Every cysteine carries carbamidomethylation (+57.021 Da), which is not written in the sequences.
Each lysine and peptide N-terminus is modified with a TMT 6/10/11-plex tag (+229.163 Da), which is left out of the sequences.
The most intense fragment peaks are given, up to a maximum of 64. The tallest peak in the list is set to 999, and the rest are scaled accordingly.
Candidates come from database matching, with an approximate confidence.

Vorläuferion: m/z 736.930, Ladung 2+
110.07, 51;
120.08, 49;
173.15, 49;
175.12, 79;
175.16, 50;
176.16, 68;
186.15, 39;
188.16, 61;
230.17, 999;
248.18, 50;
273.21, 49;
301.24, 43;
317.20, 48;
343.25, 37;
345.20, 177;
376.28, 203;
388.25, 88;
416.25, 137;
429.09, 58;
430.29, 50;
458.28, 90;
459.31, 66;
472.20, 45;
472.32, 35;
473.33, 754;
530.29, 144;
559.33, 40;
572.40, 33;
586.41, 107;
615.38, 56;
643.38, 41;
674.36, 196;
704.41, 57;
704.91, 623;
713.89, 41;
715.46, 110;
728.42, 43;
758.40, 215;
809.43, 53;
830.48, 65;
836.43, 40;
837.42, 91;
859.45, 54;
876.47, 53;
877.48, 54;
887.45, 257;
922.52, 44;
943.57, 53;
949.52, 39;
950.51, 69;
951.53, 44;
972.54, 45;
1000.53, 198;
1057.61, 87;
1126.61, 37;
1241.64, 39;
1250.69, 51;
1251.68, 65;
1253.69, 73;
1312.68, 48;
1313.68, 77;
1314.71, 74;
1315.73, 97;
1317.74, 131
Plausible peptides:
- WNLDELPK: near certain, 99%
Mods: only the fixed ones; Monoisotopic mass: 1471.8441 Da; Bond coverage: 7 of 7; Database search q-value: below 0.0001; Protein: Probable ATP-dependent RNA helicase DDX5 (Ddx5, A0A8I6G4Y3); Location: 48-55; Taxon: Rattus norvegicus
Fragment annotation:
  376.28 y1
  473.33 y2
  586.41 y3
  715.46 y4
  830.48 y5
  943.57 y6
  1057.61 y7
  416.25 b1
  530.29 b2
  643.38 b3
  758.40 b4
  887.45 b5
  1000.53 b6
  388.25 a1
  615.38 a3
  859.45 a5
  972.54 a6
  728.42 precursor-NH3 2+
  472.20 int(NLDE)
  230.17 whole tag

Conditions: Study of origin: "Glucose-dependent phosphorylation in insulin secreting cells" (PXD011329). Origin (species): Rattus norvegicus. RIPA lysis, TCEP reduction, iodoacetamide alkylation, methanol/chloroform precipitation, trypsin/LysC digestion, TMT10plex labelling and pooling, TiO2 phosphopeptide enrichment; nano RP-LC MS/MS on an LTQ Orbitrap Elite with C18 PepMap columns. Conditions of this sample: strain: INS-1E; material: cell lysate; medium: Krebs-Ringer bicarbonate HEPES buffer; multiplexed conditions: high glucose 16.7 mM and low glucose 2.5 mM at 5, 30 and 60 min. Cleaved with trypsin. Mass spectrometer used: LTQ Orbitrap Elite.